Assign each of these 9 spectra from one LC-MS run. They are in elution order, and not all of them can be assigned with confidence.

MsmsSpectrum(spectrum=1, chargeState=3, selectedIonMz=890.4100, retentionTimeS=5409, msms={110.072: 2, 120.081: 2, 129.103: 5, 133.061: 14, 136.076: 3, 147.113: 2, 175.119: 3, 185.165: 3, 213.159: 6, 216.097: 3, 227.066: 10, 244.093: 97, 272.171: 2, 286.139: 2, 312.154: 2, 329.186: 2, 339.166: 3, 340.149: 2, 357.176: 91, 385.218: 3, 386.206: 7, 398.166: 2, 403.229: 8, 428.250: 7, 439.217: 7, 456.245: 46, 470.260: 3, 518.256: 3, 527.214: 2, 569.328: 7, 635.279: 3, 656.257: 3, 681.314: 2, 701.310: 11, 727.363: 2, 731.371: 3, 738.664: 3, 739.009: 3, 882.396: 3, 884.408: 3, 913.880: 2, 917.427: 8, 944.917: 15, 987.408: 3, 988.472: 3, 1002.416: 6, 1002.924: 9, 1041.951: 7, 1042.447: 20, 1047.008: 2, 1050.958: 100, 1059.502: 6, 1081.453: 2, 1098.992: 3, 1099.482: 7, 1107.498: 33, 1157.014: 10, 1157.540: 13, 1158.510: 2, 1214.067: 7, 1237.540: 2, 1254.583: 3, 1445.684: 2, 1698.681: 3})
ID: DQLVIPDGQEEEQEAAGEGRN[Deamidated]QQK, 98%
Peak annotations:
ion	m/z
y1-H2O	129.103
y1	147.113
int. LV-CO	185.165
int. LV	213.159
a2	216.097
b2-NH3	227.066
b2	244.093
a3	329.186
b3-H2O	339.166
b3-NH3	340.149
b3	357.176
y3-H2O	385.218
y3-NH3	386.206
int. PDGQ	398.166
y3	403.229
a4	428.250
b4-NH3	439.217
b4	456.245
y4	518.256
b5	569.328
y6	731.371
prec-H2O³⁺	884.408
y17²⁺	944.917
y9	988.472
y18²⁺	1002.416
y18²⁺ isotope	1002.924
y19-H2O²⁺	1041.951
y19-NH3²⁺	1042.447
y19²⁺	1050.958
y20-NH3²⁺	1098.992
y20²⁺	1107.498

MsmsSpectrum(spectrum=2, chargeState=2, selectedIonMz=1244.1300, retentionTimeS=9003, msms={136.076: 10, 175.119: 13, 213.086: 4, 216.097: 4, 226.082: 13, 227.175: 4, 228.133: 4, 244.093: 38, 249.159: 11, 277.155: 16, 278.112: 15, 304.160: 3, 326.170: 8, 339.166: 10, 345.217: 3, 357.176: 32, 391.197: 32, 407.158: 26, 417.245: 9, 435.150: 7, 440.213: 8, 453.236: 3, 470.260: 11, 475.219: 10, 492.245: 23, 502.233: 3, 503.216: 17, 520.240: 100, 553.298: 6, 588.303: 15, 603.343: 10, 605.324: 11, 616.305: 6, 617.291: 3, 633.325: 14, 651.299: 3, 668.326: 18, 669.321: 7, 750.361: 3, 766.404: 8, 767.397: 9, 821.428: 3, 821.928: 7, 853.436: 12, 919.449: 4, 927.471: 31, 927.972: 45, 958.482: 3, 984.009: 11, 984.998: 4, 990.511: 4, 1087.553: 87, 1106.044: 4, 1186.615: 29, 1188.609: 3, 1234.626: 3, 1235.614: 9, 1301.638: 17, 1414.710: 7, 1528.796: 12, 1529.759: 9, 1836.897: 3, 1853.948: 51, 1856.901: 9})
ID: IYNEIPDINLDVPHSYSVLER isolated at M+1, 90%
Peak annotations:
ion	m/z
Imm-Y	136.076
y1	175.119
int. PD	213.086
int. NE-CO	216.097
int. NE-H2O	226.082
int. IN	228.133
int. NE	244.093
a2	249.159
b2	277.155
int. YN	278.112
y2	304.160
int. IPD	326.170
int. NEI-H2O	339.166
int. NEI	357.176
b3	391.197
int. YNE	407.158
y3	417.245
int. PDIN	440.213
a4	492.245
b4-H2O	502.233
b4-NH3	503.216
b4	520.240
int. PDINL	553.298
y5	603.343
a5	605.324
b5-NH3	616.305
b5	633.325
int. PDINLD	668.326
y6	766.404
y14²⁺	821.428
y14²⁺ isotope	821.928
y7	853.436
y16²⁺	927.471
y16²⁺ isotope	927.972
b8	958.482
y17²⁺	984.009
y8	990.511
y9	1087.553
y10	1186.615
prec-H2O²⁺	1234.626
y11	1301.638
y12	1414.710
y13	1528.796
y16-NH3	1836.897
y16	1853.948

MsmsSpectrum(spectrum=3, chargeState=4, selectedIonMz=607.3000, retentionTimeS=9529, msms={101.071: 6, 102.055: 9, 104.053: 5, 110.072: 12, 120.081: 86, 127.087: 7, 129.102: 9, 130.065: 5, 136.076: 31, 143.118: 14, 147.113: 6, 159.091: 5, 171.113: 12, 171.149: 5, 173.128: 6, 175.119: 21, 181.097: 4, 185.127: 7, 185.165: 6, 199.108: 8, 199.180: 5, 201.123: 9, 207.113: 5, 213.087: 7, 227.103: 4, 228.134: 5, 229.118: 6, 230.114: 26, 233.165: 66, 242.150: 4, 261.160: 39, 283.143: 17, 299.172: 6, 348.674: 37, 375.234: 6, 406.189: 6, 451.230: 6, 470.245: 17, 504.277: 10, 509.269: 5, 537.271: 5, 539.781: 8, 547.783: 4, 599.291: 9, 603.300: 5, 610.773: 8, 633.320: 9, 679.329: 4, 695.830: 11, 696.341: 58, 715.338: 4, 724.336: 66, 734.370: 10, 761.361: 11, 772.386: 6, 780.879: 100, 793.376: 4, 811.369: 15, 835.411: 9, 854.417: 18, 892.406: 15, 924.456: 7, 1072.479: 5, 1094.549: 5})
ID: FYAEHLMPTLQ[Deamidated]GLLDPESAHR, 65% or FYAEHLMPTLQGLLDPESAHR isolated at M+1, 25%
Peak annotations, assuming the first:
ion	m/z
Imm-E	102.055
Imm-M	104.053
Imm-H	110.072
Imm-F	120.081
Imm-Y	136.076
y1	175.119
a2	283.143
y6²⁺	348.674
y7²⁺	406.189
int. AEHL	451.230
y4	470.245
y10²⁺	547.783
y5	599.291
y11-H2O²⁺	603.300
y6	696.341
b6	761.361
y7	811.369
b7	892.406
y8	924.456
b9-H2O	1072.479
y10	1094.549

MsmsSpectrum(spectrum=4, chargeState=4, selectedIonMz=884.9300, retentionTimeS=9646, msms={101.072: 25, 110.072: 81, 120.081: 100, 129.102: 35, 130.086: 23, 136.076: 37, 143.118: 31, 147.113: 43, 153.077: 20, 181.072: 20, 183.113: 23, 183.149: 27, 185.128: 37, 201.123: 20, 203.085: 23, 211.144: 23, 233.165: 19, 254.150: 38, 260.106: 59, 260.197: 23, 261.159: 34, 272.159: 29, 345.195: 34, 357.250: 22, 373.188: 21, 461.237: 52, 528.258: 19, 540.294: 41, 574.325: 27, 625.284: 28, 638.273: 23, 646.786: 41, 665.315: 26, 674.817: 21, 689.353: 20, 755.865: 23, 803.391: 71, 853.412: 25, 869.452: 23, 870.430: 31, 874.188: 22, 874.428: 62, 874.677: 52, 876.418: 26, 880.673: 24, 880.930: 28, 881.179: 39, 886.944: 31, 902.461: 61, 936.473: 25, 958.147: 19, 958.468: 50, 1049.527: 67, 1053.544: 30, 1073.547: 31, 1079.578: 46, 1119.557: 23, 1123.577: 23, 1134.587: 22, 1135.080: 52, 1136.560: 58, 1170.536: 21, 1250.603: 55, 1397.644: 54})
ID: [Carbamyl]-HSLFHPEDTGQVFQVSHSFPHPLYDMSLLK, 90%
Peak annotations:
ion	m/z
Imm-Q	101.072
Imm-H	110.072
Imm-F	120.081
y1-H2O	129.102
y1-NH3	130.086
Imm-Y	136.076
y1	147.113
a1	153.077
b1	181.072
y2	260.197
b4	528.258
y9²⁺	540.294
y5-NH3	574.325
b11-NH3²⁺	638.273
b11²⁺	646.786
b5	665.315
y6-NH3	689.353
y7	869.452
prec-NH3⁴⁺	880.673
prec-NH3⁴⁺ isotope	880.930
prec-NH3⁴⁺ 2nd isotope	881.179
y25³⁺	958.147
y18²⁺	1073.547
y9	1079.578
y29³⁺	1119.557

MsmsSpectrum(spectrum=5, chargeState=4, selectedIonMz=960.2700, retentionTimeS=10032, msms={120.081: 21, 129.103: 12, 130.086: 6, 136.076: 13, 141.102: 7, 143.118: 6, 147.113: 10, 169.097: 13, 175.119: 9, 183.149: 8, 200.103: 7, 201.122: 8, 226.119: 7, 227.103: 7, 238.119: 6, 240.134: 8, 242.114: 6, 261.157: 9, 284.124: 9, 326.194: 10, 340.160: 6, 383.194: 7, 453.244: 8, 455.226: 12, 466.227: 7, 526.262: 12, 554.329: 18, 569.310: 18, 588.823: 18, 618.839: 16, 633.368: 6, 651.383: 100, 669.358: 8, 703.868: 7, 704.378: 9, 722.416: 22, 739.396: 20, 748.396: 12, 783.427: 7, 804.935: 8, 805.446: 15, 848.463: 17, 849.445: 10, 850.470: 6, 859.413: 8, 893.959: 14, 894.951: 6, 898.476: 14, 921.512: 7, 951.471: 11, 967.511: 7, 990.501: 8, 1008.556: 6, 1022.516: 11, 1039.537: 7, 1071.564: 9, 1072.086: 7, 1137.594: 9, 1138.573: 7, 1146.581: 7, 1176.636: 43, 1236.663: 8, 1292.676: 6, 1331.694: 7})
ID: YRLPPGVDPAAVTSALSPEGVLSIQAAPASAQAPPPAAAK isolated at M+1, 85%
Peak annotations:
ion	m/z
y1-H2O	129.103
y1-NH3	130.086
Imm-Y	136.076
int. PA-CO	141.102
y1	147.113
int. PA	169.097
int. QA	200.103
y2-NH3	201.122
int. PE	227.103
int. PAA	240.134
int. DPA	284.124
y7²⁺	326.194
int. VDPA	383.194
int. PASAQ	455.226
int. PPGVD	466.227
int. PASAQA	526.262
y6	554.329
b11²⁺	569.310
y13²⁺	588.823
b12²⁺	618.839
y7	651.383
b13²⁺	669.358
b14-H2O²⁺	703.868
b14-NH3²⁺	704.378
y8	722.416
b15-H2O²⁺	739.396
b15²⁺	748.396
b16²⁺	804.935
b17²⁺	848.463
y9	850.470
b8	898.476
y10	921.512
y11	1008.556
b21²⁺	1039.537
y23²⁺	1071.564
b11	1137.594
y13	1176.636
b12	1236.663
y28-NH3²⁺	1292.676

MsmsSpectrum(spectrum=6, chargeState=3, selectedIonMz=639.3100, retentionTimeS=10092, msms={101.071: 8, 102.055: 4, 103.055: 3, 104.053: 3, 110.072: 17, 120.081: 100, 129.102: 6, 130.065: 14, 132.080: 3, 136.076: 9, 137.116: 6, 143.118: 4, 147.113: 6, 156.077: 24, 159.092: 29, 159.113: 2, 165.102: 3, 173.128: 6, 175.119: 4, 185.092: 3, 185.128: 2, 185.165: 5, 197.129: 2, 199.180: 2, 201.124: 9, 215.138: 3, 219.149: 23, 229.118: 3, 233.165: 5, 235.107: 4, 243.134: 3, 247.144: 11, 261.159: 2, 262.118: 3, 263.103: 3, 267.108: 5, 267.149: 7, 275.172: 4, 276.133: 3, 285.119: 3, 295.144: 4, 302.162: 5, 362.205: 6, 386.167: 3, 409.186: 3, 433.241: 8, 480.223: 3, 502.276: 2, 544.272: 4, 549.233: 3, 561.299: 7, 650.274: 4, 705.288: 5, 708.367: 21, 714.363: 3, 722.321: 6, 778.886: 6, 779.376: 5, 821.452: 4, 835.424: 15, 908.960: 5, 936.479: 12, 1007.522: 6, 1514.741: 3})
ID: FFNANQWADIFQASGAK isolated at M+1, 90%
Peak annotations:
ion	m/z
Imm-Q	101.071
Imm-F	120.081
y1-H2O	129.102
y1	147.113
Imm-W	159.092
y2-NH3	201.124
int. DI	229.118
int. IF-CO	233.165
int. IF	261.159
int. FN	262.118
a2	267.149
y3	275.172
int. FQ	276.133
b2	295.144
y4	362.205
b3	409.186
y5	433.241
b4	480.223
y6-NH3	544.272
y6	561.299
y7	708.367
b6	722.321
y8	821.452
y9	936.479
y10	1007.522

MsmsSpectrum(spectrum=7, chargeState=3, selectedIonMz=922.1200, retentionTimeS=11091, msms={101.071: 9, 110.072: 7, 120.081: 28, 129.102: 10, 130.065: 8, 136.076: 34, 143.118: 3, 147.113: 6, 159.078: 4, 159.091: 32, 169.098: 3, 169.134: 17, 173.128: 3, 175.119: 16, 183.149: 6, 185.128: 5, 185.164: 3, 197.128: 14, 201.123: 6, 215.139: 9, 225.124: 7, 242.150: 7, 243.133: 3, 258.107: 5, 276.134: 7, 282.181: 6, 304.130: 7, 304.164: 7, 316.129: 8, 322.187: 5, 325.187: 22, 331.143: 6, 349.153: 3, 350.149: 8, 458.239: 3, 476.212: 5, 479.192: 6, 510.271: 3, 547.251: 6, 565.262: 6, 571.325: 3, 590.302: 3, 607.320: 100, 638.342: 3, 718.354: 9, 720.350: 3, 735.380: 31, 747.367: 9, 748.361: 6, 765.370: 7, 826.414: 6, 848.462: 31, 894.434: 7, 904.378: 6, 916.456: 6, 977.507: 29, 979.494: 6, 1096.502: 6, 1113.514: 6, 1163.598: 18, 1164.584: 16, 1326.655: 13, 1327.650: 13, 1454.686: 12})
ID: ASYSGVSLFSNPVQYWEIQPSTFR isolated at M+1, 85%
Peak annotations:
ion	m/z
Imm-Q	101.071
Imm-F	120.081
Imm-Y	136.076
b2	159.078
Imm-W	159.091
int. PV-CO	169.134
int. SL-CO	173.128
y1	175.119
int. PV	197.128
int. SL	201.123
int. EI-CO	215.139
int. EI-H2O	225.124
int. IQ	242.150
int. EI	243.133
b3-H2O	304.130
y5²⁺	304.164
int. WE	316.129
y2	322.187
int. PVQ	325.187
int. FSN-H2O	331.143
int. FSN	349.153
int. YW	350.149
int. YWE	479.192
y4	510.271
b6-H2O	547.251
b6	565.262
y5	607.320
y6-NH3	718.354
y6	735.380
b8-H2O	747.367
y7	848.462
b9-H2O	894.434
y8	977.507
b11-NH3	1096.502
b11	1113.514
y10	1326.655
y10 isotope	1327.650

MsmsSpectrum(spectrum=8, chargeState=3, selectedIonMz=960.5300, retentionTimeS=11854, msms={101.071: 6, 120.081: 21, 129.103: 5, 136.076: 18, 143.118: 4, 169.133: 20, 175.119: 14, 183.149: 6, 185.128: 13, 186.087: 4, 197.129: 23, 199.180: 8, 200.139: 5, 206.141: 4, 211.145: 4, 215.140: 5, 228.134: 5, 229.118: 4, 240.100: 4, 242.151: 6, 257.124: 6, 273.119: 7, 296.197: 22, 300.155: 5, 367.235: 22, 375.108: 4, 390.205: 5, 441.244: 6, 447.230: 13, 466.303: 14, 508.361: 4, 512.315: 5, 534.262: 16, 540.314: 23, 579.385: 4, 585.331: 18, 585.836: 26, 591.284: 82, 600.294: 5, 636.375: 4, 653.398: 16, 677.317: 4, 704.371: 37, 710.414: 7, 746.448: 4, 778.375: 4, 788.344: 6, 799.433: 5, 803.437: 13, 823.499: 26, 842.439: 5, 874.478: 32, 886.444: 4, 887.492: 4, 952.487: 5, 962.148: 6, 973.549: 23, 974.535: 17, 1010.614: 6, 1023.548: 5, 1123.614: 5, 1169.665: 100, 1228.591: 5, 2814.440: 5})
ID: ALQQVLGLSEALDSGQVPVVAVLGSGGGTR isolated at M+1, 90%
Peak annotations:
ion	m/z
Imm-Q	101.071
int. VP-CO	169.133
y1	175.119
b2	185.128
int. GQ	186.087
int. VP	197.129
int. QV-CO	200.139
int. QV	228.134
int. LD	229.118
int. LQ	242.151
int. QQ	257.124
int. SGQ	273.119
int. VPV	296.197
int. ALD	300.155
int. PVVA	367.235
y4	390.205
b4	441.244
y5	447.230
int. PVVAV	466.303
a5	512.315
y6	534.262
b5	540.314
int. PVVAVL	579.385
y13²⁺	585.331
y13²⁺ isotope	585.836
y7	591.284
b6-NH3	636.375
b6	653.398
y8	704.371
b7	710.414
y9	803.437
b8	823.499
y10	874.478
y11	973.549
y13	1169.665

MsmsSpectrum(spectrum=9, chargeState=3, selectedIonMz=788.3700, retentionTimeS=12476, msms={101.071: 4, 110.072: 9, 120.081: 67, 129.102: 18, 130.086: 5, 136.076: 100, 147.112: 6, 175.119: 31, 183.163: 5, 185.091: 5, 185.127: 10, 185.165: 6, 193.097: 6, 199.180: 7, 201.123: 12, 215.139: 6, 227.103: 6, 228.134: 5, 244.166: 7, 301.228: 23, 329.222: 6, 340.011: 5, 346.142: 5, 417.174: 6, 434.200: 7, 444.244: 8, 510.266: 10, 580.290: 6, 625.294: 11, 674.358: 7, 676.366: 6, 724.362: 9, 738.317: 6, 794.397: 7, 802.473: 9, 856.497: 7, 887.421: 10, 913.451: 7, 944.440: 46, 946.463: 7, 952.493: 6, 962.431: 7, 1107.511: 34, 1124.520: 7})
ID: QSFAIGGSGSSYIYGYVDATYR isolated at M+1, 90%
Peak annotations:
ion	m/z
a1	101.071
Imm-F	120.081
Imm-Y	136.076
y1	175.119
int. AI	185.127
int. IGG	228.134
b3-NH3	346.142
b4-NH3	417.174
b4	434.200
y4	510.266
y5	625.294
y6	724.362
y7	887.421
y8	944.440
y9	1107.511

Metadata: The sample analysed here came from Homo sapiens. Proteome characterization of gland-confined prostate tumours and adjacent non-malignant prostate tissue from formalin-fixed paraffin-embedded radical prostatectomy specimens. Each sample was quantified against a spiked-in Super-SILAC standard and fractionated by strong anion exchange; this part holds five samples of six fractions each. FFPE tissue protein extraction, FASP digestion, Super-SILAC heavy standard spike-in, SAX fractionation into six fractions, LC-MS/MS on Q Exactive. Protease for the digest: trypsin. Spectra were acquired by HCD fragmentation.